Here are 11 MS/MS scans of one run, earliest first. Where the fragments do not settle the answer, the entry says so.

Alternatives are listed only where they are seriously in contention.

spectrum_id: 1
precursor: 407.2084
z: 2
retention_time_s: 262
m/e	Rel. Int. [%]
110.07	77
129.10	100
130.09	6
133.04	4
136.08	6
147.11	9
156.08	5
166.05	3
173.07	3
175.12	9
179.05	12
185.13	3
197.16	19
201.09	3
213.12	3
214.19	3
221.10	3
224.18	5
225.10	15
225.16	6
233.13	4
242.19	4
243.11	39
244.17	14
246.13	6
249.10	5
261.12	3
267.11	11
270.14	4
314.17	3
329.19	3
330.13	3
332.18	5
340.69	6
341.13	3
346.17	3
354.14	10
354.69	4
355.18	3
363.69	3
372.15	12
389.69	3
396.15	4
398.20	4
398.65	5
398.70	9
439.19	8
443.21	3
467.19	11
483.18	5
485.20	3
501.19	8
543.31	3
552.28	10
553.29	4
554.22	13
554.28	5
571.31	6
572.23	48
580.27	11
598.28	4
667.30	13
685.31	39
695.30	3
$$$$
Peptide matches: {"KLAEEHS": "99%"}
Mods: none
Precursor error: -0.7 ppm
Precursor neutral mass: 812.402 Da
Peptide ends: one end was not made by the enzyme
Assigned peaks: 243.11 y2, 372.15 y3, 501.19 y4, 572.23 y5, 685.31 y6, 242.19 b2, 571.31 b5, 354.69 b6(2+), 225.10 y2-H2O, 354.14 y3-H2O, 483.18 y4-H2O, 554.22 y5-H2O, 667.30 y6-H2O, 224.18 b2-H2O, 225.16 b2-NH3, 213.12 b4-NH3(2+), 554.28 b5-NH3, 346.17 b6-NH3(2+), 214.19 a2, 543.31 a5, 398.20 precursor-H2O(2+), 398.70 precursor-NH3(2+), 185.13 int. LA, 201.09 int. AE, 249.10 int. EH-H2O, 267.11 int. EH, 314.17 int. LAE, 330.13 int. AEE, 396.15 int. EEH, 443.21 int. LAEE, 467.19 int. AEEH, 110.07 immonium H

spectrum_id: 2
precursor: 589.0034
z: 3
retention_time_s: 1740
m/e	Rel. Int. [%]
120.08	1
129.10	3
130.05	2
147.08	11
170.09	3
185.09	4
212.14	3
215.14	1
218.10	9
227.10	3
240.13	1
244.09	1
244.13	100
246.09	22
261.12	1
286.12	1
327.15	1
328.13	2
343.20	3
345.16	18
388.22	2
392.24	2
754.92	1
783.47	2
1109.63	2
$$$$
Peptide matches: {"RVSPSKPASAPAVKPGSK with an M+1 precursor": "60%"}
Precursor neutral mass: 1763.988 Da (M+1 peak)
Assigned peaks: 388.22 y4, 783.47 y8, 392.24 y8(2+), 1109.63 y12, 754.92 y16(2+), 129.10 y1-H2O, 120.08 b2-NH3(2+)

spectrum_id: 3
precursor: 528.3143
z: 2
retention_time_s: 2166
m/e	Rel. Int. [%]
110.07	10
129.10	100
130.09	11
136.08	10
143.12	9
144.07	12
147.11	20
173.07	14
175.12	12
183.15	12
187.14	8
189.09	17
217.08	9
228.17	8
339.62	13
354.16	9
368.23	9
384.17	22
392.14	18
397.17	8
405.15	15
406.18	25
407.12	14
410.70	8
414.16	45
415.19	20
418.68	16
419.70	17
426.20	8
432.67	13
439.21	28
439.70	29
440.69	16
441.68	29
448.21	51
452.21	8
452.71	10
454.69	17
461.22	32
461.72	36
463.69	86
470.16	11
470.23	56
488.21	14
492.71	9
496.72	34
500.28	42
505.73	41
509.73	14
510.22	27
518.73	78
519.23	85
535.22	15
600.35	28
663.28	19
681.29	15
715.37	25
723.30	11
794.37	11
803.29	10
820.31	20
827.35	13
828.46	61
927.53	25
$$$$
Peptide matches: {"KVLDSGAPIR": "90%"}
Mods: none
Precursor error: +0.5 ppm
Precursor neutral mass: 1054.614 Da
Peptide ends: one end was not made by the enzyme
Assigned peaks: 175.12 y1, 715.37 y7, 828.46 y8, 927.53 y9, 228.17 b2, 368.23 y3-NH3

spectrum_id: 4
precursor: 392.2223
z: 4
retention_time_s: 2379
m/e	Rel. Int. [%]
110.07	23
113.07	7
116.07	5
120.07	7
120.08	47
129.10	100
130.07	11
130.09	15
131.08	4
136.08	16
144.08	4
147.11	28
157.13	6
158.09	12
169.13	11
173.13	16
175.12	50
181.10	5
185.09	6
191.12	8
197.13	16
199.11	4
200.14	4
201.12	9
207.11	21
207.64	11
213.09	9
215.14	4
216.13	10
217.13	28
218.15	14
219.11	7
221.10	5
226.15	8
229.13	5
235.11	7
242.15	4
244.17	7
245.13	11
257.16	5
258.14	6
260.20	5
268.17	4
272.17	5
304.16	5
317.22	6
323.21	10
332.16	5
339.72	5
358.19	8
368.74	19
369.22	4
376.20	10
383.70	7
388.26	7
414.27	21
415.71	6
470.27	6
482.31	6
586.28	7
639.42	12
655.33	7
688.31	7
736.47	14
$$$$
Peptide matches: {"PFSASKPDPPKPVAK": "99%"}
Mods: none
Precursor error: -0.8 ppm
Precursor neutral mass: 1564.860 Da
Assigned peaks: 147.11 y1, 218.15 y2, 317.22 y3, 414.27 y4, 207.64 y4(2+), 639.42 y6, 736.47 y7, 368.74 y7(2+), 245.13 b2, 332.16 b3, 415.71 b8(2+), 129.10 y1-H2O, 130.09 y1-NH3, 200.14 y2-H2O, 201.12 y2-NH3, 217.13 a2, 268.17 int. PVA, 323.21 int. PPK, 120.08 immonium F

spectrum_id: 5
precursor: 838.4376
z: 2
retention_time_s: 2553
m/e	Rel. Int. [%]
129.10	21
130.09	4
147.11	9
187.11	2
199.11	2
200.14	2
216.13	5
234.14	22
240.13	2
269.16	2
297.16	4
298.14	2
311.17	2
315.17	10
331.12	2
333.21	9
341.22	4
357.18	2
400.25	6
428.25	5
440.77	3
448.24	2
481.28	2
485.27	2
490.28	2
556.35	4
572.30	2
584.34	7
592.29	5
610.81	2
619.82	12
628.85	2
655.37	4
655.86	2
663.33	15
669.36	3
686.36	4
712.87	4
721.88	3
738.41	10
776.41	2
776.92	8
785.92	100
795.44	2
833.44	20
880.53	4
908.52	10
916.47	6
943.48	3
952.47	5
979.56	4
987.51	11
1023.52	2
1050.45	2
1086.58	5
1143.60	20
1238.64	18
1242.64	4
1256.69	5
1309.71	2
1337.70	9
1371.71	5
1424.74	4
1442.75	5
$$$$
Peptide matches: no peptide assigned
Precursor neutral mass: 1674.861 Da

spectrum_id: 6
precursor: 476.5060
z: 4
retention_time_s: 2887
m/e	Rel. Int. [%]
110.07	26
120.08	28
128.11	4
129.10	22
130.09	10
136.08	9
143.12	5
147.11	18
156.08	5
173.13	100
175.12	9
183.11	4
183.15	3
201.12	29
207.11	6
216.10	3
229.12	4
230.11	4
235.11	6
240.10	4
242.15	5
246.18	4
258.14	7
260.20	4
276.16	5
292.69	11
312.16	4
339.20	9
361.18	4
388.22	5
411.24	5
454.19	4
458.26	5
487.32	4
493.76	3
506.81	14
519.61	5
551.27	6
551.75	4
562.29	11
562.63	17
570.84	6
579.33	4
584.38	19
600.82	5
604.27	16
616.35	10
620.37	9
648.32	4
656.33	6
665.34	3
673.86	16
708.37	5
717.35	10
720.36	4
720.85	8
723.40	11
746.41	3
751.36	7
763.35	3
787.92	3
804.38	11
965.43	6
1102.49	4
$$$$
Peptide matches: {"SLQEVDERPQHPLQVK": "99%"}
Mods: none
Precursor error: -0.5 ppm
Precursor neutral mass: 1901.995 Da
Peptide ends: one end was not made by the enzyme
Assigned peaks: 147.11 y1, 246.18 y2, 487.32 y4, 584.38 y5, 292.69 y5(2+), 616.35 y10(2+), 411.24 y10(3+), 673.86 y11(2+), 723.40 y12(2+), 787.92 y13(2+), 201.12 b2, 129.10 y1-H2O, 130.09 y1-NH3, 183.11 b2-H2O, 312.16 b3-NH3, 173.13 a2, 229.12 int. EV, 242.15 int. LQ, 339.20 int. PLQ, 110.07 immonium H

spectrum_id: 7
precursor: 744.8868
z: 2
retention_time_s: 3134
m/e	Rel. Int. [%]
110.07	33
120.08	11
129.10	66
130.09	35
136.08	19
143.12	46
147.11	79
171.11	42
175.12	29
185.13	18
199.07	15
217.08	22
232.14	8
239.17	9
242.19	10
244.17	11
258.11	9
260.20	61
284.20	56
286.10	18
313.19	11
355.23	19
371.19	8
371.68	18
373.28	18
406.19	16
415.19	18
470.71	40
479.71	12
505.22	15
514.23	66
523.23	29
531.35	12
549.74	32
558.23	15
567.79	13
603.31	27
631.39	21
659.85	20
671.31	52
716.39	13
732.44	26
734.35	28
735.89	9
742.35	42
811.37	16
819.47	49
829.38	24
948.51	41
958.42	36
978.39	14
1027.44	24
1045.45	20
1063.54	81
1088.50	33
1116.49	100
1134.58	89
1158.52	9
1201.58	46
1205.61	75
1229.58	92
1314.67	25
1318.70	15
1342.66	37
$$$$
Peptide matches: {"RDVAGD[Carbamidomethyl]ASESALLK": "25%", "RD[Carbamidomethyl]VAGDASESALLK": "20%"}
Localization is not certain.
Precursor neutral mass: 1487.759 Da
Assigned peaks, assuming the first: 147.11 y1, 260.20 y2, 373.28 y3, 531.35 y5, 671.31 b6, 742.35 b7, 371.68 b7(2+), 829.38 b8, 415.19 b8(2+), 958.42 b9, 479.71 b9(2+), 1045.45 b10, 523.23 b10(2+), 1116.49 b11, 1229.58 b12, 1342.66 b13, 129.10 y1-H2O, 130.09 y1-NH3, 242.19 y2-H2O, 811.37 b8-H2O, 406.19 b8-H2O(2+), 470.71 b9-H2O(2+), 1027.44 b10-H2O, 514.23 b10-H2O(2+), 549.74 b11-H2O(2+), 1088.50 a11, 1201.58 a12, 1314.67 a13, 143.12 int. VA-CO, 171.11 int. VA, 185.13 int. AL, 199.07 int. SE-H2O, 217.08 int. SE

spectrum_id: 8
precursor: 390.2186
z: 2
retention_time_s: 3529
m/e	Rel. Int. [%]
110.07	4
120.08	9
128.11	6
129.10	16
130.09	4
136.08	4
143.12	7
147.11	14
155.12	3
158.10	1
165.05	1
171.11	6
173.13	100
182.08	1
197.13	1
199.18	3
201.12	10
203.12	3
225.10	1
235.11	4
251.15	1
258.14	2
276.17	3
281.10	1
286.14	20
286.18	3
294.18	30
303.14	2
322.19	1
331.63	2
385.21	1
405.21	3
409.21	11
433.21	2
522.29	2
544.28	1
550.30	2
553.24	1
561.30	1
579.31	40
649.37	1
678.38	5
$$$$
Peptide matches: {"TVGIDFK": "99%"}
Mods: none
Precursor error: +0.2 ppm
Precursor neutral mass: 778.423 Da
Peptide ends: one end was not made by the enzyme
Assigned peaks: 147.11 y1, 294.18 y2, 409.21 y3, 522.29 y4, 579.31 y5, 678.38 y6, 201.12 b2, 258.14 b3, 129.10 y1-H2O, 130.09 y1-NH3, 276.17 y2-H2O, 561.30 y5-H2O, 173.13 a2, 143.12 int. GI-CO, 171.11 int. GI, 286.14 int. GID, 385.21 int. VGID, 433.21 int. GIDF, 120.08 immonium F

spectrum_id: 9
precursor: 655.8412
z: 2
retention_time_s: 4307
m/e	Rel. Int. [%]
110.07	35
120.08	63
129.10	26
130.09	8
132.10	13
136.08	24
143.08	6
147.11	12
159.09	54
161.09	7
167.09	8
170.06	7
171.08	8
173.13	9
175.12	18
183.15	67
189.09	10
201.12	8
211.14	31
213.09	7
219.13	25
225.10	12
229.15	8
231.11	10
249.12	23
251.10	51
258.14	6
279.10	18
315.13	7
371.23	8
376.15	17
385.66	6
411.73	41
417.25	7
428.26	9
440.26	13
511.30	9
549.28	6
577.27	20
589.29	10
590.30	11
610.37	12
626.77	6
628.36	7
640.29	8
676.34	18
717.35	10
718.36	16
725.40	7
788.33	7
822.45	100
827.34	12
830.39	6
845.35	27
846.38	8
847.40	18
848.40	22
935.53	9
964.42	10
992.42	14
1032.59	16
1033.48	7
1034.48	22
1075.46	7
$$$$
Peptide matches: {"DYPLPDVAH[Carbamidomethyl]VK": "75%"}
Precursor neutral mass: 1309.668 Da
Assigned peaks: 147.11 y1, 440.26 y3, 511.30 y4, 610.37 y5, 725.40 y6, 822.45 y7, 411.73 y7(2+), 935.53 y8, 1032.59 y9, 279.10 b2, 376.15 b3, 129.10 y1-H2O, 130.09 y1-NH3, 229.15 y2-NH3, 251.10 a2, 577.27 int. PDVAH[Carbamidomethyl], 676.34 int. PDVAH[Carbamidomethyl]V, 110.07 immonium H, 136.08 immonium Y

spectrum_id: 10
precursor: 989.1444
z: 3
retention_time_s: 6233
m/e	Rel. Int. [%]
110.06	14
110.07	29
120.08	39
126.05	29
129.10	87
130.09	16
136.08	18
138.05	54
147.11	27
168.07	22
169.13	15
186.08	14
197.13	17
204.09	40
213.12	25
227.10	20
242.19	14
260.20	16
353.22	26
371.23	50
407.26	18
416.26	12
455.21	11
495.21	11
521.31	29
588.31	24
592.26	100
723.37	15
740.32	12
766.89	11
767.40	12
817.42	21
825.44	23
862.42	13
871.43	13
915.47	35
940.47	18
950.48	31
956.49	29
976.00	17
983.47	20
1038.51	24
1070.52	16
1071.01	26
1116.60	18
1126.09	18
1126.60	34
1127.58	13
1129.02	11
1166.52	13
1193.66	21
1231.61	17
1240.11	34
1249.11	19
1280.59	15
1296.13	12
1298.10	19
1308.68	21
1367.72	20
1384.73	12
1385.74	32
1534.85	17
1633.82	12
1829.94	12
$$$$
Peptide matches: {"KIEPELDGSS[Phospho]PVTSHDSSTNGLINFIK": "80%", "KIEPELDGS[Phospho]SPVTSHDSSTNGLINFIK": "20%"}
Localization is not certain.
Precursor neutral mass: 2964.411 Da
Assigned peaks, assuming the first: 147.11 y1, 260.20 y2, 407.26 y3, 521.31 y4, 1193.66 y11, 1308.68 y12, 723.37 y13(2+), 766.89 y14(2+), 1633.82 y15, 817.42 y15(2+), 1829.94 y17, 915.47 y17(2+), 1298.10 y24(2+), 242.19 b2, 371.23 b3, 825.44 b7, 1166.52 b22(2+), 129.10 y1-H2O, 130.09 y1-NH3, 1249.11 y24-H3PO4(2+), 353.22 b3-H2O, 1038.51 b10-H3PO4, 956.49 precursor-H3PO4(3+), 983.47 precursor-NH3(3+), 455.21 int. PELD, 110.07 immonium H, 120.08 immonium F, 767.40 y14(2+) M+1

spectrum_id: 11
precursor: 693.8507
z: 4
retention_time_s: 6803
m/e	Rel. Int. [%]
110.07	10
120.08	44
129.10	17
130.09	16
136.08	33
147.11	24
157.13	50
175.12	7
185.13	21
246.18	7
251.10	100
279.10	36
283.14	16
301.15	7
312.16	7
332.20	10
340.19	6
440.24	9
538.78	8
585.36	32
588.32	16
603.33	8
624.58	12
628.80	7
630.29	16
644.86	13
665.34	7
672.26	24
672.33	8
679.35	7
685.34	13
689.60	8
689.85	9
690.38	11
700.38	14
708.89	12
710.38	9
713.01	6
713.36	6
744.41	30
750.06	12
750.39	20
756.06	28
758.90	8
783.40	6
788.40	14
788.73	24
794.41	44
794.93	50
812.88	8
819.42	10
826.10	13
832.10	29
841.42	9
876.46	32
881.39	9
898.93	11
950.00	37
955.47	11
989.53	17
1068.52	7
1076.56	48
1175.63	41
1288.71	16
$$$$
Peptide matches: unidentified
Precursor neutral mass: 2771.374 Da

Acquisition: Biological source: Bos taurus. Limited proteolysis coupled to mass spectrometry (LiP-MS) was used to map structural changes in the rod cyclic nucleotide-gated channel when it binds calmodulin, directly in native bovine rod outer segment membranes. Membrane suspensions were incubated with increasing amounts of calmodulin (0-3 ug) and briefly digested with proteinase K (LiP), or mock-treated with water as trypsin-only controls, in quadruplicates. Rod outer segments in LiP buffer, calmodulin titration, 5 min proteinase K or water, boiled, deoxycholate, TCEP/iodoacetamide, trypsin/Lys-C, C18 cleanup; Easy-nLC 1200 C18 120 min gradient, Orbitrap Exploris 480, 41-window DIA; pooled DDA for library. Experimental condition: material: rod outer segment membranes. Peptides were produced with trypsin as the protease. Measured on Orbitrap Exploris 480 (HCD).